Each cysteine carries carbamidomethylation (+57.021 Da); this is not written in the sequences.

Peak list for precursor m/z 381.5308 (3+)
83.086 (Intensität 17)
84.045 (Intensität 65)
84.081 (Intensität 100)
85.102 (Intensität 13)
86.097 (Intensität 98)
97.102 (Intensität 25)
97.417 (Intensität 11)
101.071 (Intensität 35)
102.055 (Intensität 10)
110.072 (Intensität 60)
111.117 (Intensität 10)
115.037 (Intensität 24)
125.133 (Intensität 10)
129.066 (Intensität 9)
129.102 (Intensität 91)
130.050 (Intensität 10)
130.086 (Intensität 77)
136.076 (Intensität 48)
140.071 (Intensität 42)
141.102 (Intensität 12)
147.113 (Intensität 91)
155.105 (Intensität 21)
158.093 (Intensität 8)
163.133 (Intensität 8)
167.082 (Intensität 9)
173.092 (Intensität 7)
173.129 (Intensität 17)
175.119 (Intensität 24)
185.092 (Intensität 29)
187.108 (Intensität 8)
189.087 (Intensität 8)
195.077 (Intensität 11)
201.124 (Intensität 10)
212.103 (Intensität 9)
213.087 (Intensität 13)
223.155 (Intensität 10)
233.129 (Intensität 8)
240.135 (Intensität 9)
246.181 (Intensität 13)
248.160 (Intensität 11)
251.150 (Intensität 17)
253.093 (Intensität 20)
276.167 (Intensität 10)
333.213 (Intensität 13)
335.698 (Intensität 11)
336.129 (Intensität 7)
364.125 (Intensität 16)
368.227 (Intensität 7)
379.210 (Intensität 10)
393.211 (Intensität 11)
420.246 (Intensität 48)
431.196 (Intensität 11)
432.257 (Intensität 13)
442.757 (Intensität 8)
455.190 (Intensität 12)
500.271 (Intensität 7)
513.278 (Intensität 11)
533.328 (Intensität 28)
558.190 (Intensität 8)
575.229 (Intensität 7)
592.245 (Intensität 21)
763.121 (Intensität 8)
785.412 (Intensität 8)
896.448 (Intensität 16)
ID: QTQDHISSVK, high, 99%
PTMs: none
Chemical formula: C47H79N15O18
Mass error: -1.9 ppm
Intensity explained: 58%
Cleavages seen: 7 of 9
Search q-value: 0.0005
Order not fixed by the main ion series: Q1-Q3
Peak identities:
y1+	147.113
y2+	246.181
y3+	333.213
y4+	420.246
y5+	533.328
y6++	335.698
y7+	785.412
y7++	393.211
y1-H2O+	129.102
y1-NH3+	130.086
y8-NH3+	896.448
b2-H2O+	212.103
b2-NH3+	213.087
b4-H2O+	455.190
b5-H2O+	592.245
a1+	101.071
imm(Q-NH3)	84.045
imm(K-NH3)	84.081
imm(L/I)	86.097
imm(H)	110.072

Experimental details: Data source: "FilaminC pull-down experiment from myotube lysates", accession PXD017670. The study covers Homo sapiens and Mus musculus. Conditions of this sample: strain: C2 myotubes; material: myotube lysate pull-down eluate (gel band). Digested with trypsin. Data were collected on Q Exactive. Fragments with a clear isotope pattern were recalculated as singly charged ions.